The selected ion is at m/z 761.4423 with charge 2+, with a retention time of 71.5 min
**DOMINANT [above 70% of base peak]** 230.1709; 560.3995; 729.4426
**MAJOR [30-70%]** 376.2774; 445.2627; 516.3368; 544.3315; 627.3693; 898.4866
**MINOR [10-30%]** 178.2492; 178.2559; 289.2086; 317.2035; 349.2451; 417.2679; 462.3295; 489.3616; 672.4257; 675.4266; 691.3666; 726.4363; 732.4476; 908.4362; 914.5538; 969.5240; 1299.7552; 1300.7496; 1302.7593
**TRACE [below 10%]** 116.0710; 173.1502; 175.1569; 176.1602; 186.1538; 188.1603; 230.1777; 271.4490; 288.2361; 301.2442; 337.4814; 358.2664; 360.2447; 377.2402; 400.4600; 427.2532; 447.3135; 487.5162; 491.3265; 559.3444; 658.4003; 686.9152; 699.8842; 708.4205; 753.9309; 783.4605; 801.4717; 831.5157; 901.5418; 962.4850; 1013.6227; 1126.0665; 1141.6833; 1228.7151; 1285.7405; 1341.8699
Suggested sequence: [+229.1629]-SQVM[+15.9949]VGN[+0.9840]AIK[+229.1629] - almost certain
PTMs: a TMT 6/10/11-plex tag on the N-terminus, oxidation on M4, deamidation on N7 and a TMT 6/10/11-plex tag on K10
Formula: C60[13C]8H118N14[15N]2O20S
Monoisotopic mass: 1520.8638 Da
Error: +4.1 ppm
Bond coverage: 9 of 9
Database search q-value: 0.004
From protein: Aldehyde oxidase and xanthine dehydrogenase molybdopterin binding (Dhaf_3146, B8G1B6)
Residues: 700-709
Organism: Desulfitobacterium hafniense
Measured neutral mass: 1520.870 Da
Stretches of unproven order: none
Peak labels: 376.2774 [y_1]; 489.3616 [y_2]; 560.3995 [y_3]; 675.4266 [y_4]; 732.4476 [y_5]; 831.5157 [y_6]; 317.2035 [b_1]; 445.2627 [b_2]; 544.3315 [b_3]; 691.3666 [b_4]; 962.4850 [b_7]; 358.2664 [y_1-H2O]; 658.4003 [y_4-NH3]; 914.5538 [y_7-CH4SO]; 1013.6227 [y_8-CH4SO]; 1141.6833 [y_9-CH4SO]; 427.2532 [b_2-H2O]; 627.3693 [b_4-CH4SO]; 726.4363 [b_5-CH4SO]; 783.4605 [b_6-CH4SO]; 898.4866 [b_7-CH4SO]; 969.5240 [b_8-CH4SO]; 289.2086 [a_1]; 417.2679 [a_2]; 516.3368 [a_3]; 729.4426 [prec-CH4SO^2]; 230.1709 [whole tag]

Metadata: The sample was obtained from Desulfitobacterium hafniense DCB-2. Recorded for this sample: strain: DCB-2; material: cells; extract: OFF-Gel peptide fraction; fraction: 06. Proteins were subjected to digestion with trypsin. Instrument: Orbitrap Fusion Lumos, HCD.